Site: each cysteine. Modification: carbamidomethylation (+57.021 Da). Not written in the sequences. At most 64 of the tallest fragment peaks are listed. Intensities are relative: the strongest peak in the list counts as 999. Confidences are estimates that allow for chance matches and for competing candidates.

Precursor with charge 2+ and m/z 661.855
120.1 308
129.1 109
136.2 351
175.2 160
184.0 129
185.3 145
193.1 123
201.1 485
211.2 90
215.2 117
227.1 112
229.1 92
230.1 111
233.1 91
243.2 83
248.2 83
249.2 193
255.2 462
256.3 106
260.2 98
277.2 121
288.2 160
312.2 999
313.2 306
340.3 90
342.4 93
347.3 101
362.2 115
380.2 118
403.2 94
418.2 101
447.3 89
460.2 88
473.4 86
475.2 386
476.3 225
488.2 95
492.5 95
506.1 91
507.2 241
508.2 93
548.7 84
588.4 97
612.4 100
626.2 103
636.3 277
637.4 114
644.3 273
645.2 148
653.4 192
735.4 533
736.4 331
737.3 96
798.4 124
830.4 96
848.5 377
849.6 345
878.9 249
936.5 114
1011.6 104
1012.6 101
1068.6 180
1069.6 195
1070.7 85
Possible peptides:
  [Formyl]-ILGYIVEMQTK	fairly confident
Elemental formula: C60H99N13O18S; Share of listed intensity explained: 44%; Backbone bonds with an ion: 7 of 10; Protein: Titin (TTN, Q8WZ42); Position in protein: 23007-23017; Measured neutral mass: 1321.695 Da; Stretches of unproven order: I1-L2, M8-Q9, T10-K11
Peak annotations:
120.1 308 unknown
129.1 109 y1-H2O
136.2 351 immonium Y
175.2 160 unknown
184.0 129 unknown
185.3 145 unknown
193.1 123 unknown
201.1 485 unknown
211.2 90 unknown
215.2 117 unknown
227.1 112 unknown
229.1 92 unknown
230.1 111 unknown
233.1 91 unknown
243.2 83 unknown
248.2 83 y2
249.2 193 unknown
255.2 462 b2
256.3 106 unknown
260.2 98 unknown
277.2 121 unknown
288.2 160 unknown
312.2 999 b3
313.2 306 unknown
340.3 90 unknown
342.4 93 unknown
347.3 101 unknown
362.2 115 unknown
380.2 118 unknown
403.2 94 unknown
418.2 101 unknown
447.3 89 a4
460.2 88 unknown
473.4 86 unknown
475.2 386 b4
476.3 225 unknown
488.2 95 unknown
492.5 95 unknown
506.1 91 unknown
507.2 241 y4
508.2 93 y4 M+1
548.7 84 unknown
588.4 97 b5
612.4 100 unknown
626.2 103 unknown
636.3 277 y5
637.4 114 y5 M+1
644.3 273 unknown
645.2 148 unknown
653.4 192 unknown
735.4 533 y6
736.4 331 y6 M+1
737.3 96 unknown
798.4 124 b7-H2O
830.4 96 y7-H2O
848.5 377 y7
849.6 345 unknown
878.9 249 unknown
936.5 114 unknown
1011.6 104 y8
1012.6 101 unknown
1068.6 180 y9
1069.6 195 unknown
1070.7 85 unknown

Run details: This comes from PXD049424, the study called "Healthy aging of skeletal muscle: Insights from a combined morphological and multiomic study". The material is from Homo sapiens. Label-free proteomic profiling of healthy human skeletal muscle biopsies from two groups, to describe molecular differences in muscle under physiological conditions. The proteomes of the two groups were compared as part of a combined morphological, transcriptomic and proteomic study. Digestion: trypsin. Fragmentation: HCD; instrument: Orbitrap Fusion Lumos. The fragment scans are low resolution (about ±0.5 m/z).